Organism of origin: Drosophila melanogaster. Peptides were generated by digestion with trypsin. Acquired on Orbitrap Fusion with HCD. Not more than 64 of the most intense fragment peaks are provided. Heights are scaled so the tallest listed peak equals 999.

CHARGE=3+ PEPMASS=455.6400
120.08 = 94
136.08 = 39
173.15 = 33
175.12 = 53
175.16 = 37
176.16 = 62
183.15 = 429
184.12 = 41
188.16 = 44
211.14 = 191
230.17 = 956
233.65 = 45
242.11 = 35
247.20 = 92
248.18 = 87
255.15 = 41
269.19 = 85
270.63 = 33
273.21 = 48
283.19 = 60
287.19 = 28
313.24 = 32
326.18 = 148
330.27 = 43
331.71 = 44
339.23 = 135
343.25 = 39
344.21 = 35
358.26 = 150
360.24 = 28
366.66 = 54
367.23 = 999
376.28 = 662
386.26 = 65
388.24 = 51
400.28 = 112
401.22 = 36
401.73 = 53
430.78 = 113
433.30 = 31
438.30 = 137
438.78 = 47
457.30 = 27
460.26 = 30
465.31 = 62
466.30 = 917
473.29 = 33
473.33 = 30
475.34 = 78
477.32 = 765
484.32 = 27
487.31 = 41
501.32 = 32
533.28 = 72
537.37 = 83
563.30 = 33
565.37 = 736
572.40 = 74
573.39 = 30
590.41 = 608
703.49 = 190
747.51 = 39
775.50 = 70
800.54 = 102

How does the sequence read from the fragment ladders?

Charge 3+ and m/z 455.6400 put the neutral mass of the precursor at 1363.898 Da.

The y-ion series, read from the C-terminus, with a start of 19.018 (water plus a proton):
y1 376.28: +357.26 = K(+229.16)
y2 477.32: +101.04 = T
y3 590.41: +113.09 = L/I
y4 703.49: +113.08 = L/I
y5 800.54: +97.05 = P
Going from the last y ion to the whole peptide (MH+): 564.37 = an unread stretch

From the N-terminus, the b series, with one proton (1.007) as its origin:
b1 367.23: +366.22 = H with the terminal +229.16
b2 466.30: +99.07 = V
b3 565.37: +99.07 = V
b5 775.50: +210.13 = a gap that could be L/I + P
Final b -> MH+ less water: 571.39 = an unread stretch

Spectrum assigned to [TMT6plex]-HVVPLLTK[TMT6plex] (calc. 1363.896 Da). These steps cannot tell L from I.

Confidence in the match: 99%
Ions assigned:
ion	m/z
y1	376.28
y2	477.32
y3	590.41
y4	703.49
y5	800.54
b1	367.23
b1^2	184.12
b2	466.30
b2^2	233.65
b3	565.37
b3^2	283.19
b4^2	331.71
b5	775.50
y1-H2O	358.26
y3-H2O	572.40
y3-NH3^2	287.19
a1	339.23
a2	438.30
a3	537.37
a5	747.51
internal-PL-CO	183.15
internal-PL	211.14
tag ion	230.17